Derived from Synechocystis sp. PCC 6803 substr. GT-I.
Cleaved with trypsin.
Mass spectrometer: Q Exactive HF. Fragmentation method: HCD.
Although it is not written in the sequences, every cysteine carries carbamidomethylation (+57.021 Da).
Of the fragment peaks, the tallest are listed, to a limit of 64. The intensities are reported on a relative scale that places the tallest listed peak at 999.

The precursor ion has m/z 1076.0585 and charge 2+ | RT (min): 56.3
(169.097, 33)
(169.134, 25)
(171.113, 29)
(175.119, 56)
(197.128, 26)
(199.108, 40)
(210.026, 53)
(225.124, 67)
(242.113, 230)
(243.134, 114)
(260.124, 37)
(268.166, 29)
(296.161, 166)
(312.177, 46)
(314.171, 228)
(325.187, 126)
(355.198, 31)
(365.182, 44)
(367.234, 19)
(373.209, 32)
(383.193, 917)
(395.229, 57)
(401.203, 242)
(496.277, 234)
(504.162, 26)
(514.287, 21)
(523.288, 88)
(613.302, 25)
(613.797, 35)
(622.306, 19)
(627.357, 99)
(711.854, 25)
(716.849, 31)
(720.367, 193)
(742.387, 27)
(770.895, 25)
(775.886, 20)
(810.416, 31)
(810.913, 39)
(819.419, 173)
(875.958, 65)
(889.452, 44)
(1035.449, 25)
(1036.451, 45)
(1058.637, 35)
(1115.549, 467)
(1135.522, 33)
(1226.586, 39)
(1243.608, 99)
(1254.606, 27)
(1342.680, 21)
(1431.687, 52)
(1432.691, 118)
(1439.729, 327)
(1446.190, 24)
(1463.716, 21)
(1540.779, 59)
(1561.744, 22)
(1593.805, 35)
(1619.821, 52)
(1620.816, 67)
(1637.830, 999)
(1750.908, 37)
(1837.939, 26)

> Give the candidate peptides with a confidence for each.
1. [+42.0106]-VTASLPTPVQPEFDTTIHR - 99%

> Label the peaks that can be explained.
169.134: int PV-CO | 171.113: int PT-CO | 175.119: y1 | 197.128: int PV | 199.108: int PT | 225.124: b2-H2O | 242.113: int TAS-H2O | 243.134: b2 | 260.124: int TAS | 296.161: b3-H2O | 312.177: y2 | 314.171: b3 | 325.187: int PVQ | 373.209: a4 | 383.193: b4-H2O | 395.229: int PTPV | 401.203: b4 | 496.277: b5-H2O | 514.287: b5 | 523.288: int PTPVQ | 613.302: y10-H2O++ | 613.797: y10-NH3++ | 622.306: y10++ | 627.357: y5 | 711.854: y12-NH3++ | 720.367: y12++ | 742.387: y6 | 770.895: y13++ | 810.416: y14-H2O++ | 810.913: y14-H2O++ iso1 | 819.419: y14++ | 875.958: y15++ | 889.452: y7 | 1115.549: y9 | 1226.586: y10-NH3 | 1243.608: y10 | 1342.680: y11 | 1439.729: y12 | 1540.779: y13 | 1619.821: y14-H2O | 1620.816: y14-H2O iso1 | 1637.830: y14 | 1750.908: y15 | 1837.939: y16